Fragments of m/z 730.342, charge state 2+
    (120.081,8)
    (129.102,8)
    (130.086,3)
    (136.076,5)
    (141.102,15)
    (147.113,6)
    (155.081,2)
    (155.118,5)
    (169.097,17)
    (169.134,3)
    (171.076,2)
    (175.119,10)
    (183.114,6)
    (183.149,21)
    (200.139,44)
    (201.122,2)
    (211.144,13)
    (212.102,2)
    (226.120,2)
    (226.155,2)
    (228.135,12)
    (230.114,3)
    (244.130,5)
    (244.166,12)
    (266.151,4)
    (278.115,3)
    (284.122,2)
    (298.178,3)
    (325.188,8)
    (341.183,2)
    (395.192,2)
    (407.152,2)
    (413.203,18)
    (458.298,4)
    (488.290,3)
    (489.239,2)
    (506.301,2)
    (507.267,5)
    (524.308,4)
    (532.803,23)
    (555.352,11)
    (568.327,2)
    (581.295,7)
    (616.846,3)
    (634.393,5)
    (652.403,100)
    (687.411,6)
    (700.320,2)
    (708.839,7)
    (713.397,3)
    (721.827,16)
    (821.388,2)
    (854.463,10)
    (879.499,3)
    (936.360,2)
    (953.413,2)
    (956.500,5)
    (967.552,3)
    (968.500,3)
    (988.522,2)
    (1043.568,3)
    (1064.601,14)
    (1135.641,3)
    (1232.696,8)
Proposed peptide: no peptide assigned
Measured neutral mass: 1458.669 Da

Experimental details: Organism(s): Sporothrix sp. Protease used: trypsin. Acquisition details: instrument Orbitrap Exploris 480, fragmentation HCD.